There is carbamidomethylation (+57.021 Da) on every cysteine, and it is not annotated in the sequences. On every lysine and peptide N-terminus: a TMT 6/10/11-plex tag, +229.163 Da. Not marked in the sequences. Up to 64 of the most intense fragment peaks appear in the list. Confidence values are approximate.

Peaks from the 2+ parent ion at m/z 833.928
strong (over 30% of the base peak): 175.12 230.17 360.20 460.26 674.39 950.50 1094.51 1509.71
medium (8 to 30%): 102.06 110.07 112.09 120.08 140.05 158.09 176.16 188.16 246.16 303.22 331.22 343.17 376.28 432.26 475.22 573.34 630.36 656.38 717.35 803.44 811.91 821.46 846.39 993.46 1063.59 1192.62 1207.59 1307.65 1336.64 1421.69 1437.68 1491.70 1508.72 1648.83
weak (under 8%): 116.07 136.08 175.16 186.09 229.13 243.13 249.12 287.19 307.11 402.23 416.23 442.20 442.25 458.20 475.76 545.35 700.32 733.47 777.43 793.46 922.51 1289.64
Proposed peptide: TELTFELEDNAR
Est. probability: 0.99
Calculated mass: 1665.8413 Da
Intensity explained: 74%
Protein match: GOLD domain-containing protein (NEMVEDRAFT_v1g165644, A7S2I7)
Taxon: Nematostella vectensis
Measured neutral mass: 1665.841 Da
Specificity: one end was not made by the enzyme
Interpreted peaks: 102.06 imm E | 112.09 imm R-17 | 120.08 imm F | 158.09 y1-17 | 175.12 y1 | 186.09 int NA | 229.13 y2-17 | 230.17 whole tag | 243.13 int EL | 246.16 y2 | 249.12 int TF | 303.22 a1 | 331.22 b1 | 343.17 y3-17 | 360.20 y3 | 432.26 a2 | 442.25 b2-18 | 458.20 y4-17 | 460.26 b2 | 475.22 y4 | 545.35 a3 | 573.34 b3 | 656.38 b4-18 | 674.39 b4 | 700.32 y6-17 | 717.35 y6 | 793.46 a5 | 803.44 b5-18 | 821.46 b5 | 846.39 y7 | 922.51 a6 | 950.50 b6 | 993.46 y8 | 1063.59 b7 | 1094.51 y9 | 1192.62 b8 | 1207.59 y10 | 1289.64 b9-18 | 1307.65 b9 | 1336.64 y11 | 1421.69 b10

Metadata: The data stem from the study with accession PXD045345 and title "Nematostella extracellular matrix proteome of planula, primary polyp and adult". The origin of the sample is Nematostella vectensis. Mesoglea decellularized with N-lauryl-sarcosinate and water washes; proteins solubilized in 1 M DTT at 90 °C, TCA precipitated, SP3 trypsin digestion, TMT10plex labelling pooled as TMT9plex, offline high pH RP fractionation, LC-MS/MS on Q Exactive. The sample: material: decellularized mesoglea (extracellular matrix). Digestion protease: trypsin. MS instrument: Q Exactive.